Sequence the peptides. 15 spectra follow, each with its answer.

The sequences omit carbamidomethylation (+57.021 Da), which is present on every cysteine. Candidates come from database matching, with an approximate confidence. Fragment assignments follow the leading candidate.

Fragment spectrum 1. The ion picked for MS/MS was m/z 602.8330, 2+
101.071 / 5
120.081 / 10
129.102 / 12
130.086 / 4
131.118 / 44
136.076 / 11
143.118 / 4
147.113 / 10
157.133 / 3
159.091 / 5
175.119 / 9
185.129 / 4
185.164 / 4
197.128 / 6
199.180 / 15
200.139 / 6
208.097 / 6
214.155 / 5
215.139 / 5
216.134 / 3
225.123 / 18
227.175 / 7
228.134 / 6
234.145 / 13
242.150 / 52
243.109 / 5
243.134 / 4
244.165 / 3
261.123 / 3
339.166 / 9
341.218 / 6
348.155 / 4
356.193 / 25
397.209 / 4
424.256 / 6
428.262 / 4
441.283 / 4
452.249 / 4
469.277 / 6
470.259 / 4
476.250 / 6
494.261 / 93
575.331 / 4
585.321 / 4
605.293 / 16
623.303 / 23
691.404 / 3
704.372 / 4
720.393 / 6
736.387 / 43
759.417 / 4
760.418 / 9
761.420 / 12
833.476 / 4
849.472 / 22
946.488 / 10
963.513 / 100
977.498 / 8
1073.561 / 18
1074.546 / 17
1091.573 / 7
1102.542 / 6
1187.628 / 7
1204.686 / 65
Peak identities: 147.11 (y1), 234.15 (y2), 397.21 (y3), 494.26 (y4), 623.30 (y5), 736.39 (y6), 849.47 (y7), 963.51 (y8), 1091.57 (y9), 242.15 (b2), 356.19 (b3), 469.28 (b4), 129.10 (y1-H2O), 130.09 (y1-NH3), 216.13 (y2-H2O), 476.25 (y4-H2O), 605.29 (y5-H2O), 946.49 (y8-NH3), 1073.56 (y9-H2O), 1074.55 (y9-NH3), 225.12 (b2-NH3), 339.17 (b3-NH3), 452.25 (b4-NH3), 214.16 (a2), 441.28 (a4), 199.18 (int(LL-CO)), 200.14 (int(NL-CO)), 215.14 (int(LE-CO)), 227.18 (int(LL)), 228.13 (int(NL)), 243.11 (int(QN)), 243.13 (int(LE)), 261.12 (int(PY)), 341.22 (int(NLL)), 348.16 (int(PYS)), 470.26 (int(NLLE)), 101.07 (imm. Q), 136.08 (imm. Y)
Match: LQNLLEPYSK
Estimated confidence: secure, 99%
Modifications: none | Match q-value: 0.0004 | Neutral mass: 1203.651 Da | Order taken from the database: none

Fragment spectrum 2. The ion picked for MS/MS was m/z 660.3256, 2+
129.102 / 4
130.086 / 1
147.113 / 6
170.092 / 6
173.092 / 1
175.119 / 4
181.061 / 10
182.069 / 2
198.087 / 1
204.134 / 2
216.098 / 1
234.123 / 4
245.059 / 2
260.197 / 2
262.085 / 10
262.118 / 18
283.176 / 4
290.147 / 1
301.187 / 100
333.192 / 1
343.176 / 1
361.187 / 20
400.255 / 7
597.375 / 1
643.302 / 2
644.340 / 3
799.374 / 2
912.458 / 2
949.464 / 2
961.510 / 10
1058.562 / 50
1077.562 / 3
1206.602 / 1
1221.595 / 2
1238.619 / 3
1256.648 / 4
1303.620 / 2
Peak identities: 147.11 (y1), 260.20 (y2), 961.51 (y8), 1058.56 (y9), 262.09 (b2), 129.10 (y1-H2O), 130.09 (y1-NH3), 198.09 (b2-CH4SO), 245.06 (b2-NH3)
Match: NM(ox)PPANQQYIK
Estimated confidence: probable, 90%
Modifications: oxidation on M2 | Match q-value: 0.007 | Neutral mass: 1318.637 Da | Order taken from the database: N1-M2, P4-Y9

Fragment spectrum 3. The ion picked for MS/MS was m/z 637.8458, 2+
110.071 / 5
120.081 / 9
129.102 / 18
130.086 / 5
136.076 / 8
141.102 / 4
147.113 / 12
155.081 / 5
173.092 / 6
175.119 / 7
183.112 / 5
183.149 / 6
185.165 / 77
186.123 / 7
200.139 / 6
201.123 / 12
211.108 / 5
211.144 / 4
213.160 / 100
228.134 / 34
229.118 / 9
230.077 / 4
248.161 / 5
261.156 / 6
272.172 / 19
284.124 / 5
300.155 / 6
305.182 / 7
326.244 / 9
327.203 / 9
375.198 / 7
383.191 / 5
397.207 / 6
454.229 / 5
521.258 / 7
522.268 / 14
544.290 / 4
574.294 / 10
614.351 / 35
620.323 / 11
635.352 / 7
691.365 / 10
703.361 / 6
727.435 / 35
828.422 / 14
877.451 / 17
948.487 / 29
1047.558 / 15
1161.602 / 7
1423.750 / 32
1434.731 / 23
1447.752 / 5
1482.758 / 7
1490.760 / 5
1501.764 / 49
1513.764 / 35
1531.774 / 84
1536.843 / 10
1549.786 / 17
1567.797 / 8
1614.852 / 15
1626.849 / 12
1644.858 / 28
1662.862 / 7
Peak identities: 147.11 (y1), 261.16 (y2), 375.20 (y3), 522.27 (y4), 635.35 (y5), 877.45 (y7), 948.49 (y8), 1047.56 (y9), 1161.60 (y10), 228.13 (b2), 327.20 (b3), 129.10 (y1-H2O), 130.09 (y1-NH3), 211.11 (b2-NH3), 200.14 (a2), 120.08 (imm. F)
Match: INVANQLFNNK
Estimated confidence: secure, 99%
Modifications: none | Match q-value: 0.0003 | Neutral mass: 1273.677 Da | Order taken from the database: N5-Q6

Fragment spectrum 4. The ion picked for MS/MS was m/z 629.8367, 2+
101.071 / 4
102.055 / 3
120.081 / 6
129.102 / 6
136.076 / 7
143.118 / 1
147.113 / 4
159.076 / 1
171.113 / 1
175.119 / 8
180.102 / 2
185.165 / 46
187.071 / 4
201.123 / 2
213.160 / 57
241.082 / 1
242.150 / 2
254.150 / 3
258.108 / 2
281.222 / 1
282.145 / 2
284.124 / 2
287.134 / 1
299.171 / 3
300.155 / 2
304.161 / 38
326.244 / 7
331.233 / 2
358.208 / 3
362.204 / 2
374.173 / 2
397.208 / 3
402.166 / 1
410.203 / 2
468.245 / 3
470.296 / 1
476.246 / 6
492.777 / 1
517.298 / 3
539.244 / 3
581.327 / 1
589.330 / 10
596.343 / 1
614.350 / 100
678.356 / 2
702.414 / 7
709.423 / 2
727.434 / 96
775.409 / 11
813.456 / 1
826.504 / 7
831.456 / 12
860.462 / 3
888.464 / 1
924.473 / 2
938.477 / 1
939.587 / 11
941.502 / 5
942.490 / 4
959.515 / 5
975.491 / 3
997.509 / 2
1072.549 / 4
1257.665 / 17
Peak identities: 147.11 (y1), 362.20 (y3), 476.25 (y4), 589.33 (y5), 702.41 (y6), 831.46 (y7), 959.52 (y8), 187.07 (b2), 300.16 (b3), 129.10 (y1-H2O), 941.50 (y8-H2O), 942.49 (y8-NH3), 282.15 (b3-H2O), 410.20 (b4-H2O), 539.24 (b5-H2O), 102.06 (a1), 159.08 (a2), 101.07 (imm. Q)
Match: EGLQEIINNTK
Estimated confidence: probable, 90%
Modifications: none | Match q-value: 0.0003 | Neutral mass: 1257.659 Da | Order taken from the database: E1-G2, N9-T10

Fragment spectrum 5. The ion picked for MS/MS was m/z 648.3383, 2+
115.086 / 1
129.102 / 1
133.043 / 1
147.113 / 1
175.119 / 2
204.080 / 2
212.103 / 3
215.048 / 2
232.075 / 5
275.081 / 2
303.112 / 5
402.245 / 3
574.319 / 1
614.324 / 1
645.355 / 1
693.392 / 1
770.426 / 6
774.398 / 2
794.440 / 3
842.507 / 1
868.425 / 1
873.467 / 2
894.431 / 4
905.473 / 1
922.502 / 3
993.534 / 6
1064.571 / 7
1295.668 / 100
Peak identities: 175.12 (y1), 402.25 (y4), 614.32 (y6), 770.43 (y7), 894.43 (b8), 868.43 (y8-NH3), 1295.67 (p)
Match: (pyro)-QVTVDRPDVAGR
Estimated confidence: probable, 90%
Modifications: cyclisation to pyroglutamate on the N-terminus | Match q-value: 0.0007 | Neutral mass: 1294.662 Da | Order taken from the database: Q1-D5, P7-D8, V9-G11

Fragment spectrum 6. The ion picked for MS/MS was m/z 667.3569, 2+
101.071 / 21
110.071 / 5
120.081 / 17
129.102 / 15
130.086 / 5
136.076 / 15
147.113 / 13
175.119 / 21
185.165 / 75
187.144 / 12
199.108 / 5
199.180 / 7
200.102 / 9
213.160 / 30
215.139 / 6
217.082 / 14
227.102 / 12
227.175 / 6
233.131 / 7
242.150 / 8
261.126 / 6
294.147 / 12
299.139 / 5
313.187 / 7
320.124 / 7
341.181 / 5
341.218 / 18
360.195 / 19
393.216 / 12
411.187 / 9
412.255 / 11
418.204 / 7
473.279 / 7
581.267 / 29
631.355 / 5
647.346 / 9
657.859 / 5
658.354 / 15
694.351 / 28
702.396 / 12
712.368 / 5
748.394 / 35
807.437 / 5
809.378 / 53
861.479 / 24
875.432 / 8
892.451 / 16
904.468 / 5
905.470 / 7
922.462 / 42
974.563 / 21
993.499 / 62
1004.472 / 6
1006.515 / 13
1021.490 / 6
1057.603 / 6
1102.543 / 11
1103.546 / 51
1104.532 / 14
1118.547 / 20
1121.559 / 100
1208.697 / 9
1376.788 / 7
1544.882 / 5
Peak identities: 175.12 (y1), 418.20 (y3), 581.27 (y4), 694.35 (y5), 809.38 (y6), 922.46 (y7), 993.50 (y8), 1121.56 (y9), 213.16 (b2), 341.22 (b3), 412.26 (b4), 1103.55 (y9-H2O), 1104.53 (y9-NH3), 185.17 (a2), 658.35 (p-H2O 2+), 200.10 (int(QA)), 242.15 (int(IQ)), 313.19 (int(IQA)), 101.07 (imm. Q), 136.08 (imm. Y)
Match: VIQALDIYQDR
Estimated confidence: secure, 99%
Modifications: none | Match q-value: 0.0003 | Neutral mass: 1332.699 Da | Order taken from the database: V1-I2, Q9-D10

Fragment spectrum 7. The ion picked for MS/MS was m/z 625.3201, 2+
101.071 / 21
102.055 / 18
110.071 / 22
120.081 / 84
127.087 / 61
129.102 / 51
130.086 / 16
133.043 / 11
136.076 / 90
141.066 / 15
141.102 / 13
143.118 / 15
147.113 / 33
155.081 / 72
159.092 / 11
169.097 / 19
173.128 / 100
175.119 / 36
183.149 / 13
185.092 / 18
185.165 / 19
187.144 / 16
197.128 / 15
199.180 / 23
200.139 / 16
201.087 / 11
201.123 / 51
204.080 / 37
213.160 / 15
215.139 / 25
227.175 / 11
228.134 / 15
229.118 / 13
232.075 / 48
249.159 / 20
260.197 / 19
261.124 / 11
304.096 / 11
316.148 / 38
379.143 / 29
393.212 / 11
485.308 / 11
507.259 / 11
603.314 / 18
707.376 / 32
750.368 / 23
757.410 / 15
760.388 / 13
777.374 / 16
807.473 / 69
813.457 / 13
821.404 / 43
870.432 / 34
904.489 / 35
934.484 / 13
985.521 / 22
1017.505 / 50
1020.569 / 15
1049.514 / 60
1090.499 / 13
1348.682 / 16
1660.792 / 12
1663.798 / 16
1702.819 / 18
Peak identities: 147.11 (y1), 260.20 (y2), 750.37 (y6), 821.40 (y7), 934.48 (y8), 1049.51 (y9), 201.12 (b2), 316.15 (b3), 129.10 (y1-H2O), 130.09 (y1-NH3), 757.41 (y7-CH4SO), 985.52 (y9-CH4SO), 173.13 (a2)
Match: SLDLADM(ox)DILK
Estimated confidence: secure, 99%
Modifications: oxidation on M7 | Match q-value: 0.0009 | Neutral mass: 1248.626 Da | Order taken from the database: S1-L2, D6-I9

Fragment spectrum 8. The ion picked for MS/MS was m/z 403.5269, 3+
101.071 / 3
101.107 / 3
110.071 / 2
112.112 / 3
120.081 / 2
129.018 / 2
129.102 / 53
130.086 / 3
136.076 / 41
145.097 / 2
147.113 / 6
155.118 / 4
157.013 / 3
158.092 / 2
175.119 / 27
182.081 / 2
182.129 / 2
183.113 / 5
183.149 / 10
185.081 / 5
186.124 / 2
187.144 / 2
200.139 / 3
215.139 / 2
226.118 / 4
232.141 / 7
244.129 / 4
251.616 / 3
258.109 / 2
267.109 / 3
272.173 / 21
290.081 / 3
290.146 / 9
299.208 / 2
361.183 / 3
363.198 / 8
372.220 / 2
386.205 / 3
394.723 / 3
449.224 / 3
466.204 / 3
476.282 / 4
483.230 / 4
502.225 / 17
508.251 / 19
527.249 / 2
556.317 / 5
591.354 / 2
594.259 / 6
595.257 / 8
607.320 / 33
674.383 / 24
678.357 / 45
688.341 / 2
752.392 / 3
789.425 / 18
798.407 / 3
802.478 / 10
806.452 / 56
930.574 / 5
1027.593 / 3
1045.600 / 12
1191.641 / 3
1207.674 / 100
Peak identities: 175.12 (y1), 290.15 (y2), 502.23 (y4), 251.62 (y4 2+), 267.11 (b2), 466.20 (b4), 594.26 (b5), 158.09 (y1-NH3), 101.07 (imm. Q), 110.07 (imm. H)
Match: EHAQQLPDDR
Estimated confidence: probable, 90%
Modifications: none | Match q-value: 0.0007 | Protein: Nuclear pore complex protein (NbNup107a, W6JJD8) | Residues: 297-306 | Neutral mass: 1207.559 Da | Order taken from the database: E1-H2, A3-Q4, P7-D8

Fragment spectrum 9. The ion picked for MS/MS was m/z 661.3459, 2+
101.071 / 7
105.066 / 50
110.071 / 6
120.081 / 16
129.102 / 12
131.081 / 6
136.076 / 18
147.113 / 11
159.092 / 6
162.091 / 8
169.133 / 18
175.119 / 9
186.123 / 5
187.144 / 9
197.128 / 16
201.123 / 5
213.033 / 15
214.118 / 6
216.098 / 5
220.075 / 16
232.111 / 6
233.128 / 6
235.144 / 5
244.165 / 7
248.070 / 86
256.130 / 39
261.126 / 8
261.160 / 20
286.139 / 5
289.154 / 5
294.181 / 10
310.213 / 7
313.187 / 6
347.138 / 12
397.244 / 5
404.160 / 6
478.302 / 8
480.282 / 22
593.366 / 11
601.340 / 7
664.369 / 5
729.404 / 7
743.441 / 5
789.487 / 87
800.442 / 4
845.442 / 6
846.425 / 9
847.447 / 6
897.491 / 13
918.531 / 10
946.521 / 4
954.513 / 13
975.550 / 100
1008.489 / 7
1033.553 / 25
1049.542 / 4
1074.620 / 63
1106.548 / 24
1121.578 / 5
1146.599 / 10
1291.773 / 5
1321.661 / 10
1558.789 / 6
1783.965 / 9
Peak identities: 147.11 (y1), 294.18 (y2), 480.28 (y4), 593.37 (y5), 789.49 (y7), 918.53 (y8), 975.55 (y9), 1074.62 (y10), 248.07 (b2), 347.14 (b3), 404.16 (b4), 129.10 (y1-H2O), 220.08 (a2), 169.13 (int(PV-CO)), 197.13 (int(PV)), 201.12 (int(IS)), 286.14 (int(VGE)), 310.21 (int(PVI)), 397.24 (int(PVIS)), 120.08 (imm. F)
Match: SCVGEPVISVFK
Estimated confidence: secure, 99%
Modifications: only the fixed ones | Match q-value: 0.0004 | Neutral mass: 1320.677 Da | Order taken from the database: S1-C2, P6-V7, S9-V10

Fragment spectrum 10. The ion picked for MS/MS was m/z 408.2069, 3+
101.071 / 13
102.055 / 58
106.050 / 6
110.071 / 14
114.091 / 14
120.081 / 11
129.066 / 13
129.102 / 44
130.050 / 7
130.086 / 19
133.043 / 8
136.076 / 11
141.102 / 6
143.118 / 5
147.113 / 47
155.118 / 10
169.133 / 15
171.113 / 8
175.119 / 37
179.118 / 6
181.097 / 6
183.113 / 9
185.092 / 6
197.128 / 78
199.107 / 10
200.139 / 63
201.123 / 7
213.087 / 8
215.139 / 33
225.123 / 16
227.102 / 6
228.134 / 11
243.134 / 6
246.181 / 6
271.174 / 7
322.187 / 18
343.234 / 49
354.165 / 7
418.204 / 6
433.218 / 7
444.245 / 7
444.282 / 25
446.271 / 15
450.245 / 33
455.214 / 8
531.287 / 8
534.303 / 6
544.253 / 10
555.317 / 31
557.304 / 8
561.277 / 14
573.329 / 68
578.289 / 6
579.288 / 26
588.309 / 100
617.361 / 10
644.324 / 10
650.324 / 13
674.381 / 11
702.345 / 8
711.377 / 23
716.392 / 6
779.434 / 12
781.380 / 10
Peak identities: 175.12 (y1), 322.19 (y2), 450.25 (y3), 579.29 (y4), 650.32 (y5), 444.25 (b4), 644.32 (b6), 433.22 (y3-NH3), 561.28 (y4-H2O), 101.07 (imm. Q), 102.06 (imm. E), 120.08 (imm. F)
Match: KVESEAEQFR
Estimated confidence: probable, 90%
Modifications: none | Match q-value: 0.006 | Neutral mass: 1221.599 Da | Order taken from the database: K1-S4

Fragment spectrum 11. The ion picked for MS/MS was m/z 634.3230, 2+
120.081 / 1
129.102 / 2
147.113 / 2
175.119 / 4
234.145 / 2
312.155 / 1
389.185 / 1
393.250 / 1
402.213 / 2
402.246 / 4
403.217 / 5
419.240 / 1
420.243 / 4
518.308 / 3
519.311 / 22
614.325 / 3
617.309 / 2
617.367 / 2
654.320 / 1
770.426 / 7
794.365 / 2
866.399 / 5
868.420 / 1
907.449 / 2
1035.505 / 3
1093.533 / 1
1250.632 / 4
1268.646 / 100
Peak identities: 175.12 (y1), 402.25 (y4), 614.33 (y6), 770.43 (y7), 312.16 (b3), 654.32 (b6), 866.40 (b8), 1093.53 (b11), 868.42 (y8-NH3)
Match: (pyro)-QVTADRPDVAGR
Estimated confidence: probable, 90%
Modifications: cyclisation to pyroglutamate on the N-terminus | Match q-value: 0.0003 | Protein: ATP-dependent zinc metalloprotease FTSH, chloroplastic (FtsH, C9DFA3) | Residues: 13-24 | Neutral mass: 1266.631 Da | Order taken from the database: Q1-T3, A4-D5, P7-D8, V9-G11

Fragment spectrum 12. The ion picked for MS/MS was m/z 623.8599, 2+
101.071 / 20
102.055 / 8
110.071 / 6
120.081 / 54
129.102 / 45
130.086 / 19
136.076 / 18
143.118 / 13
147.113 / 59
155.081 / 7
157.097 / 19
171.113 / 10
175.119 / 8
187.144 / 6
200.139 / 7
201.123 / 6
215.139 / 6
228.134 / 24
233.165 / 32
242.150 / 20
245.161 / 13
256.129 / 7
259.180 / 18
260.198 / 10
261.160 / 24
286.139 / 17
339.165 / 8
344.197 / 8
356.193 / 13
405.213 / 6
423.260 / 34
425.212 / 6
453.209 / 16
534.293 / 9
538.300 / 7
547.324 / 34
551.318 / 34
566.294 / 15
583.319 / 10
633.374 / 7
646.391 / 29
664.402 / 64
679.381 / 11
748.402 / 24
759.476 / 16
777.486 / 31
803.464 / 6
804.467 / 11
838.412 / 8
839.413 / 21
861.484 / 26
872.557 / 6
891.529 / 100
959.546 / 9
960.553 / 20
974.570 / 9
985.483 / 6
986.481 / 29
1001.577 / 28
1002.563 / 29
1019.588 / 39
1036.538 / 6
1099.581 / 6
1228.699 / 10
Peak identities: 147.11 (y1), 260.20 (y2), 423.26 (y3), 551.32 (y4), 664.40 (y5), 777.49 (y6), 891.53 (y7), 1019.59 (y8), 228.13 (b3), 356.19 (b4), 583.32 (b6), 129.10 (y1-H2O), 130.09 (y1-NH3), 534.29 (y4-NH3), 1002.56 (y8-NH3), 339.17 (b4-NH3), 453.21 (b5-NH3), 566.29 (b6-NH3), 679.38 (b7-NH3), 200.14 (a3), 143.12 (int(GL-CO)), 171.11 (int(GL)), 242.15 (int(LQ)), 405.21 (int(LQY)), 101.07 (imm. Q), 136.08 (imm. Y)
Match: GGLQNLLQYIK
Estimated confidence: secure, 99%
Modifications: none | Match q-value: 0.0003 | Neutral mass: 1245.705 Da | Order taken from the database: G1-L3

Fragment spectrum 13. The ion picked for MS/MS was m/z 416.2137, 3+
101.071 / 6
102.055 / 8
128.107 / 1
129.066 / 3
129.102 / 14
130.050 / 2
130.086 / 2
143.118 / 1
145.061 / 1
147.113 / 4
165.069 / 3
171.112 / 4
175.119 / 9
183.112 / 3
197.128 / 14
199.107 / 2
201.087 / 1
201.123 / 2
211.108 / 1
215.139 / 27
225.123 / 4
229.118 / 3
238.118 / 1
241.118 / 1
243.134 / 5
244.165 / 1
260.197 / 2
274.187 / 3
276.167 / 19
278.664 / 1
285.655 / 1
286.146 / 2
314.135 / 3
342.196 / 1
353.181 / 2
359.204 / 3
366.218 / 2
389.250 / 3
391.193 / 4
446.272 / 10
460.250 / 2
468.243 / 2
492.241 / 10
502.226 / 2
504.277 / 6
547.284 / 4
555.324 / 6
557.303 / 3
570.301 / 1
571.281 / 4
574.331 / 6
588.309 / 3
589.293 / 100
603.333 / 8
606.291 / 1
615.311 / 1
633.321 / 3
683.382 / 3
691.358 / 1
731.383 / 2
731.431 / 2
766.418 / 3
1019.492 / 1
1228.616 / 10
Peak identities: 175.12 (y1), 276.17 (y2), 389.25 (y3), 504.28 (y4), 633.32 (y5), 1019.49 (y8), 615.31 (y5-H2O), 211.11 (b2-NH3), 468.24 (b4-NH3), 101.07 (a1), 102.06 (imm. E)
Match: QVKEEEDITR
Estimated confidence: probable, 90%
Modifications: none | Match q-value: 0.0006 | Neutral mass: 1245.619 Da | Order taken from the database: Q1-V2, K3-E5

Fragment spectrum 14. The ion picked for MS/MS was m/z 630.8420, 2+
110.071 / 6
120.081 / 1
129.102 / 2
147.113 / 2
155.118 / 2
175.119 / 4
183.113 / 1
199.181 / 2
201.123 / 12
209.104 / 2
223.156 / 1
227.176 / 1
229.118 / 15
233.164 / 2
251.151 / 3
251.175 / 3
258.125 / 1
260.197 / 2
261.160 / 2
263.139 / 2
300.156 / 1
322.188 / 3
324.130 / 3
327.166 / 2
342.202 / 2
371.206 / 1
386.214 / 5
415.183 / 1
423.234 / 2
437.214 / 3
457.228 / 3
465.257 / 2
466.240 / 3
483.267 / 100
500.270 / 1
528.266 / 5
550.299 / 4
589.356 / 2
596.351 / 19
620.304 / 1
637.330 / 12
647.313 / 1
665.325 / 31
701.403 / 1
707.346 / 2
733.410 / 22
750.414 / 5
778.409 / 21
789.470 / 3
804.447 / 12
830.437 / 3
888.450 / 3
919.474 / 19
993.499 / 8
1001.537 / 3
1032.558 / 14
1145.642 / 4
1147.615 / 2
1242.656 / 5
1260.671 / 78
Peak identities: 175.12 (y1), 386.21 (y4), 483.27 (y5), 596.35 (y6), 733.41 (y7), 804.45 (y8), 919.47 (y9), 1032.56 (y10), 1145.64 (y11), 229.12 (b2), 342.20 (b3), 457.23 (b4), 528.27 (b5), 665.33 (b6), 778.41 (b7), 466.24 (y5-NH3), 647.31 (b6-H2O), 201.12 (a2), 500.27 (a5), 637.33 (a6), 750.41 (a7), 1260.67 (p), 199.18 (int(LL-CO)), 209.10 (int(AH)), 223.16 (int(HI-CO)), 227.18 (int(LL)), 251.15 (int(HI)), 300.16 (int(LDA)), 322.19 (int(AHI)), 324.13 (int(DAH)), 437.21 (int(LDAH)), 110.07 (imm. H)
Match: DLLDAHIPPGGR
Estimated confidence: probable, 90%
Modifications: none | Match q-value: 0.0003 | Neutral mass: 1259.669 Da | Order taken from the database: P9-G11

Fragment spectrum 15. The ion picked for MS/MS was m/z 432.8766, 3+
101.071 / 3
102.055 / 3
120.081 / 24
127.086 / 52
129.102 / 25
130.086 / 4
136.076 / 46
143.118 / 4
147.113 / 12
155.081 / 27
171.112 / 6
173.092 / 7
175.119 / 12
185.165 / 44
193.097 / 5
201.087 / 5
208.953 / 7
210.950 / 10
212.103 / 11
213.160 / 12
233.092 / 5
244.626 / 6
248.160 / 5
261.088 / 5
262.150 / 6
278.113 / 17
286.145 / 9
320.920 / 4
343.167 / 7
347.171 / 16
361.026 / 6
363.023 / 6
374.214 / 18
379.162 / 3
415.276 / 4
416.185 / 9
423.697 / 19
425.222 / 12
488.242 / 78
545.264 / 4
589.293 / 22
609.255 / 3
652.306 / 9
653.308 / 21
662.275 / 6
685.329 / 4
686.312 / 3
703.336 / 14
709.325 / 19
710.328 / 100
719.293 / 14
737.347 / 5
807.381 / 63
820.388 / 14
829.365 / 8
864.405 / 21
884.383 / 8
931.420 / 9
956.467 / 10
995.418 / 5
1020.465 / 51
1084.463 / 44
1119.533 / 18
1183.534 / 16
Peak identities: 147.11 (y1), 609.26 (y5), 737.35 (y6), 884.38 (y7), 1084.46 (y9), 1183.53 (y10), 213.16 (b2), 129.10 (y1-H2O), 130.09 (y1-NH3), 820.39 (y7-CH4SO), 995.42 (y8-H2O), 1020.47 (y9-CH4SO), 1119.53 (y10-CH4SO), 185.17 (a2), 102.06 (imm. E)
Match: LVAEM(ox)KDEAM(ox)K
Estimated confidence: probable, 90%
Modifications: oxidation on M5 and oxidation on M10 | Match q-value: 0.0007 | Neutral mass: 1295.608 Da | Order taken from the database: A3-E4, D7-M10

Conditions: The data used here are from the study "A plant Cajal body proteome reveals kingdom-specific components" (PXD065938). Sample organism: Nicotiana benthamiana. The study isolates plant Cajal bodies from Nicotiana benthamiana leaves by fluorescence-activated nuclei and particle sorting of coilin-GFP-labelled particles and profiles them by label-free proteomics against nuclear input and negative-control samples. TurboID proximity labelling with Cajal body proteins as baits, against free TurboID, complements the isolated proteome. The deposited runs are search-engine peak list partitions, each pooling spectra from all samples of one experiment. Proteolysis: trypsin. Peaks come from MaxQuant's processed lists, in which most multiply charged fragments are given as 1+.